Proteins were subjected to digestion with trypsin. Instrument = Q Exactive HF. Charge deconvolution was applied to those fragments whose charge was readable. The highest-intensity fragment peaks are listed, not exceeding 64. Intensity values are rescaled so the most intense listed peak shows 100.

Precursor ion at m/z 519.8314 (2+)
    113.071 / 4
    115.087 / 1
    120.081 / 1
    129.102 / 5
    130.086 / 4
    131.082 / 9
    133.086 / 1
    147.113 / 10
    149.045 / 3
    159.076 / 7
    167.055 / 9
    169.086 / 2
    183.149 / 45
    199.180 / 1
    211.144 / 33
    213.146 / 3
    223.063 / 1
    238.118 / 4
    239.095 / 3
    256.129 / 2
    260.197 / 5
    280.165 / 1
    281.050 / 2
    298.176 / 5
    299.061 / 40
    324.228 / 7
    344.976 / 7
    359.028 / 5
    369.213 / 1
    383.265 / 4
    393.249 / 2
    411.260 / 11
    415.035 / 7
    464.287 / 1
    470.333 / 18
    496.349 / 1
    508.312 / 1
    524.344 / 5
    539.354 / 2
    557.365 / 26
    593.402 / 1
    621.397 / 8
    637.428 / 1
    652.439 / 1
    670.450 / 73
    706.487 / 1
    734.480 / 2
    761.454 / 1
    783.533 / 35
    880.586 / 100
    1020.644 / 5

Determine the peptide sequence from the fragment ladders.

With m/z 519.8314 and charge 2+, the precursor has a neutral mass of 1037.648 Da.

y ladder as read from the C-terminus, with water plus a proton (19.018) as the base:
y1 147.113: +128.095 = K
y2 260.197: +113.084 = L/I
y4 470.333: +210.136 = tentatively L/I + P, order unknown
y5 557.365: +87.032 = S
y6 670.450: +113.085 = L/I
y7 783.533: +113.083 = L/I
y8 880.586: +97.053 = P
Gap from the last y ion to MH+: 158.07 = tentatively A + S, or G + T, order unknown

The b-ion series, read from the N-terminus, with a start of 1.007 (one proton):
b2 159.076: +158.069 = tentatively A + S, or G + T, order unknown
b3 256.129: +97.053 = P
b4 369.213: +113.084 = L/I

Sequence with mass gaps: (158.069 Da)PLLS(210.136 Da)LK. Leu and Ile weigh the same, so both are written L.

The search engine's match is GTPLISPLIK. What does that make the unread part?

- GT: calculated 158.069, observed 158.069
- PL: calculated 210.137, observed 210.136
Its calculated mass is 1037.648 Da, and the precursor gives 1037.648.

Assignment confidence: 99%
Labelled peaks: 129.102 y1-H2O | 130.086 y1-NH3 | 131.082 a2 | 147.113 y1 | 159.076 b2 | 183.149 internal-PL-CO | 211.144 internal-PL | 238.118 b3-H2O | 256.129 b3 | 260.197 y2 | 280.165 internal-ISP-H2O | 298.176 internal-ISP | 324.228 internal-PLI | 369.213 b4 | 383.265 y7-H2O^2 | 411.260 internal-PLIS | 464.287 b5-H2O | 470.333 y4 | 508.312 internal-PLISP | 539.354 y5-H2O | 557.365 y5 | 621.397 internal-PLISPL | 652.439 y6-H2O | 670.450 y6 | 761.454 b8-H2O | 783.533 y7 | 880.586 y8